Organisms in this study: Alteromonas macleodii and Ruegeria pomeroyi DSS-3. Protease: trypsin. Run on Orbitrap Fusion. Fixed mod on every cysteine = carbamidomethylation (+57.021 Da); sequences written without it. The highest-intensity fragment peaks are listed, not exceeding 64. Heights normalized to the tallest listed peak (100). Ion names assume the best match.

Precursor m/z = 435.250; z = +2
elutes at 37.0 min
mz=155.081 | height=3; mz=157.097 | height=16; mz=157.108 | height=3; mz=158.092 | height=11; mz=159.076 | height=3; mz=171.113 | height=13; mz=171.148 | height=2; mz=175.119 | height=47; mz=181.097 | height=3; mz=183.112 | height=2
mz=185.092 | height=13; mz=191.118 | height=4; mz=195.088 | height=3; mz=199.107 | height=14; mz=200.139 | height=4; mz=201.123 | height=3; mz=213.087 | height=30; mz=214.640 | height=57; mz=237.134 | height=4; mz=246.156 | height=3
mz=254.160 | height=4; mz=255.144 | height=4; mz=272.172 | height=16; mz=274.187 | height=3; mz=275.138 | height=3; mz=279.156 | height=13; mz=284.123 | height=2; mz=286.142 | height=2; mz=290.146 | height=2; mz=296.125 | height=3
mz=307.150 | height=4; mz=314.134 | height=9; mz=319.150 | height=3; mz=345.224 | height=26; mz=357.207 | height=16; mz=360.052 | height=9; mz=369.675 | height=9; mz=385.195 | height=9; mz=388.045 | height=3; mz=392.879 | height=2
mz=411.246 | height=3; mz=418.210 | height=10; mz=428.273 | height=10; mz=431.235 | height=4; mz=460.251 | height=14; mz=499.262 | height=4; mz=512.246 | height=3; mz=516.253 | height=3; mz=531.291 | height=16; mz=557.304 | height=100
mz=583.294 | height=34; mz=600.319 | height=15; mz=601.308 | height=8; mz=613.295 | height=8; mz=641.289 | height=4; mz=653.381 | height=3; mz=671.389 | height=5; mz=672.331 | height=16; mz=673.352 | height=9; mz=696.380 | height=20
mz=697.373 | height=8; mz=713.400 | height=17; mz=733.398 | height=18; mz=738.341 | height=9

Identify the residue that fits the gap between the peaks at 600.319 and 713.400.
The peaks are 113.081 apart, matching leucine or isoleucine (L/I) with residue mass 113.084.

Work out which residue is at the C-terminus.
The residue is arginine (R).

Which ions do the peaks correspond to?
| m/z | ion |
|---|---|
| 175.12 | y1 +R |
| 272.17 | y2 +P |
| 428.27 | y3 +R |
| 600.32 | y5 +GD |
| 713.40 | y6 +L |
| 357.21 | y6++ |
| 157.10 | b2 +GV |
| 157.11 | y1-H2O |
| 158.09 | y1-NH3 |
| 254.16 | y2-H2O |
| 255.14 | y2-NH3 |
| 411.25 | y3-NH3 |
| 583.29 | y5-NH3 |
| 696.38 | y6-NH3 |
| 286.14 | int(LGD) |

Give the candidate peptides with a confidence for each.
GVLGDRPR (0.99)